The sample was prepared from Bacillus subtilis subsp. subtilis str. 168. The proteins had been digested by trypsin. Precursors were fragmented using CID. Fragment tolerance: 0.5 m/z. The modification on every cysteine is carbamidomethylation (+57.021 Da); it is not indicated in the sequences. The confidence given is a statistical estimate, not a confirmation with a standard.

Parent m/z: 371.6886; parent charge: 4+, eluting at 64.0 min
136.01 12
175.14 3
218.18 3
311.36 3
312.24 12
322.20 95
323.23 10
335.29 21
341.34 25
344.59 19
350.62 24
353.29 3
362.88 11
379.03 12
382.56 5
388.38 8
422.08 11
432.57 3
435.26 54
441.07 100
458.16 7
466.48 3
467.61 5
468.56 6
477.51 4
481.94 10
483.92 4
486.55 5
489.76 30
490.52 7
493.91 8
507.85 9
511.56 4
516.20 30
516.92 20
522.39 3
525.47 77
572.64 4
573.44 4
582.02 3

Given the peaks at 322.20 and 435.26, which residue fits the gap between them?
Gap 113.06: leucine or isoleucine (L/I), residue mass 113.08.

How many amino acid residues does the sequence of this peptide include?
It contains 12 residues.

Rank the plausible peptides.
YGFHDKDVSIFR
Estimated confidence: 0.99

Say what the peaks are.
136.01: imm(Y)
175.14: y1
322.20: y2
350.62: b9+++
422.08: y10+++
435.26: y3
441.07: y11+++
481.94: b8++
516.20: b9-H2O++
522.39: y4
525.47: b9++
582.02: b10++

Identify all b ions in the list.
b8, b9 and b10.

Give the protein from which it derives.
Iron-sulfur cluster assembly protein SufB (sufB, O32162), residues 13 to 24.

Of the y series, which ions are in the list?
y1, y2, y3, y4, y10 and y11.